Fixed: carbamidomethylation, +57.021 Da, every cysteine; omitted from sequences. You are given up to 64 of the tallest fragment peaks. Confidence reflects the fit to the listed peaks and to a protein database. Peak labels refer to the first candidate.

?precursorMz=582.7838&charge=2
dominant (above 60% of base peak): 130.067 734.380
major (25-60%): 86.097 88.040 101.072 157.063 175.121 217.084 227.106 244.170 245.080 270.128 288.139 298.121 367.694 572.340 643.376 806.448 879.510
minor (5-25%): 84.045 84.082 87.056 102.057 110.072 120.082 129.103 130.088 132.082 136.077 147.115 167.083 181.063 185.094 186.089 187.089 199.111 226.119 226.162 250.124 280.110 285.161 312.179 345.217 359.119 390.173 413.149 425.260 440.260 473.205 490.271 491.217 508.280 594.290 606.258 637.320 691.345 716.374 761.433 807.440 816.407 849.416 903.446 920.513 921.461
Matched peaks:
- 175.121: y1
- 312.179: y2
- 425.260: y3
- 572.340: y4
- 643.376: y5
- 806.448: y6
- 245.080: b2
- 359.119: b3
- 903.446: y7-NH3
- 88.040: a1
- 217.084: a2
- 84.045: E-H2O immonium
- 86.097: L/I immonium
- 87.056: N immonium
- 102.057: E immonium
- 110.072: H immonium
- 120.082: F immonium
- 136.077: Y immonium
Top hit: DENYAFLHR, 0.99
Molecular formula: C52H73N15O16
Calculated monoisotopic mass: 1163.5360 Da
Mass error: +14.7 ppm
Explained intensity: 32%
Source protein: DNA dC->dU-editing enzyme APOBEC-3B (APOBEC3B, Q9UH17)
Organism: Homo sapiens
Neutral mass: 1163.553 Da
Peptide ends: one end was not made by the enzyme
Order not fixed by the main ion series: D1-E2

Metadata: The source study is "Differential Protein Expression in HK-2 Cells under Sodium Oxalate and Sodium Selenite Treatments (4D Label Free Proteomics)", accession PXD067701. The sample under study is from Homo sapiens. Sample details: strain: HK-2; material: cells. Digestion enzyme: trypsin. Instrument used: Q Exactive. Fragmentation used: HCD.